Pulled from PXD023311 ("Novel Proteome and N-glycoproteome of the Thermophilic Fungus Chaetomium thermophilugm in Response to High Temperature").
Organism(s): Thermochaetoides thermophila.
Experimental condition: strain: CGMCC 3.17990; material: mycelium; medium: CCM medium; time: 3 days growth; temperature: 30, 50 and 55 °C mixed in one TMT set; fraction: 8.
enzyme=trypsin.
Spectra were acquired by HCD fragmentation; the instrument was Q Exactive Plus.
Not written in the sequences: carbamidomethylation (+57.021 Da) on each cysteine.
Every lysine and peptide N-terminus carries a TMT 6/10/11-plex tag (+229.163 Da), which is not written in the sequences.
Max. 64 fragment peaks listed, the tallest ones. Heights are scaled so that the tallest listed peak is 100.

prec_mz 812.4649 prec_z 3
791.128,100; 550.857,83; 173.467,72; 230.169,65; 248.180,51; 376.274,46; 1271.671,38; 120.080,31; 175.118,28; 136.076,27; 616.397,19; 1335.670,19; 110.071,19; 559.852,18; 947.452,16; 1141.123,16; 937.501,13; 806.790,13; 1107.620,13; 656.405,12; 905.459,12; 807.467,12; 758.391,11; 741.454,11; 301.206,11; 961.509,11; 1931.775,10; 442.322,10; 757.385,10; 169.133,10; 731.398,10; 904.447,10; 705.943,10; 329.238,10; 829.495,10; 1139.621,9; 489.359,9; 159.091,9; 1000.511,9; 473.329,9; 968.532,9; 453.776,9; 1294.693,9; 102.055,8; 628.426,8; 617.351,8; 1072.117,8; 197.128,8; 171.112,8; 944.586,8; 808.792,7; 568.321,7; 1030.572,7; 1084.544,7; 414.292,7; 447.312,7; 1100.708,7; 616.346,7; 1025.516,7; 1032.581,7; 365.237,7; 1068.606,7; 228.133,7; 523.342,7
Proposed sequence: AITIKDPNVAAAITEM[+15.9949]FR
How sure: high, 90%
Close rivals: none
Mods: oxidation on M16
Molecular formula: C103[13C]8H185N25[15N]2O31S
Theoretical neutral mass: 2434.3660 Da
Matched intensity: 43%
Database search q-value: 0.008
Measured neutral mass: 2434.373 Da
Annotated peaks: 102.06: imm E, 120.08: imm F, 175.12: y1, 230.17: whole tag, 301.21: b1, 414.29: b2, 550.86: b6^2+, 628.43: b4, 656.41: b8^2+, 705.94: b9^2+, 741.45: b10^2+, 791.13: precursor-64^3+, 806.79: precursor-17^3+, 961.51: y9-64, 1025.52: y9, 1100.71: b6, 1271.67: y12-64, 1335.67: y12